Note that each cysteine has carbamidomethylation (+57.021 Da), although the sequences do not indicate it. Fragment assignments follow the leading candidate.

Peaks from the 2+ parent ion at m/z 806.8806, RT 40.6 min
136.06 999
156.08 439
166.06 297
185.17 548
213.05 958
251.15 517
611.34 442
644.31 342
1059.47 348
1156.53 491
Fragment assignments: 156.08 (y1); 185.17 (a2); 644.31 (y5); 1059.47 (y9); 1156.53 (y10)
Proposed peptides:
  VLEDPSQEAPEYVH	highly likely, 90%
PTMs: none
Formula: C71H105N17O26
Error: +3.1 ppm
Backbone bonds with an ion: 4 of 13
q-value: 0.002
Protein's organism: Brucella abortus
Precursor neutral mass: 1611.747 Da

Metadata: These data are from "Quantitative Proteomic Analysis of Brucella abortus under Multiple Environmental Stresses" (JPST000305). Source species: Brucella abortus. Experimental condition: strain: 104-M; material: cells. The proteins were cleaved with trypsin. The mass spectrometer used for acquisition was Q Exactive.